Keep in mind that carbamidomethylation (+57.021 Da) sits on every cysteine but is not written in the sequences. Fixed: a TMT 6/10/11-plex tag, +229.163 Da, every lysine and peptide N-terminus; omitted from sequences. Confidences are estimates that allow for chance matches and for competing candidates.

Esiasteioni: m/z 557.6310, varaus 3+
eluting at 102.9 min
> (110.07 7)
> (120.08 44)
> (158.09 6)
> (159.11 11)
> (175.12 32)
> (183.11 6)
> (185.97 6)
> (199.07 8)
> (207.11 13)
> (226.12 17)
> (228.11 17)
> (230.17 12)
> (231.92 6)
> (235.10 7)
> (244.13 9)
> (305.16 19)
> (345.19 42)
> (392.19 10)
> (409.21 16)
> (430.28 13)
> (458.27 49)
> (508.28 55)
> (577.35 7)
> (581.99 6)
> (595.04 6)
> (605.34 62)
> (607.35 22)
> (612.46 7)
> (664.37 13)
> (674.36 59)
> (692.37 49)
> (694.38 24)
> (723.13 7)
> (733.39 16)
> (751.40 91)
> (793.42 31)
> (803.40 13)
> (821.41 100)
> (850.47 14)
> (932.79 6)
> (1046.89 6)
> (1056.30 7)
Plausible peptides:
1. DIFSEVGSVVSFR | 0.99
Mods: only the fixed ones
Monoisotopic mass: 1669.8878 Da
Error: -10.0 ppm
Bonds covered: 11 of 12
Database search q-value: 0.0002
Order not fixed by the main ion series: S11-F12
What each peak is: 175.12 y1 | 409.21 y3 | 508.28 y4 | 607.35 y5 | 694.38 y6 | 751.40 y7 | 850.47 y8 | 345.19 b1 | 458.27 b2 | 605.34 b3 | 692.37 b4 | 821.41 b5 | 158.09 y1-NH3 | 305.16 y2-NH3 | 392.19 y3-NH3 | 733.39 y7-H2O | 674.36 b4-H2O | 803.40 b5-H2O | 430.28 a2 | 577.35 a3 | 664.37 a4 | 793.42 a5 | 207.11 internal FS-CO | 226.12 internal VGS-H2O | 235.10 internal FS | 244.13 internal VGS | 120.08 imm F | 230.17 cleaved tag

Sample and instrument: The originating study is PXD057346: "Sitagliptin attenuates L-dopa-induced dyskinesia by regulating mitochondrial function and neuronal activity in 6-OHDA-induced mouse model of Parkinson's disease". The sample under study is from Mus musculus. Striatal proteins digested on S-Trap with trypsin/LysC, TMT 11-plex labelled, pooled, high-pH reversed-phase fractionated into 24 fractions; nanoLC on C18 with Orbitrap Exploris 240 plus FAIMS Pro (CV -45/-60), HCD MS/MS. Experimental condition: run type: fraction series; material: striatum; mixed conditions: vehicle + L-dopa and sitagliptin + L-dopa; fraction: fraction 11. Proteolysis was carried out with trypsin. Acquisition: HCD on Orbitrap Exploris 240.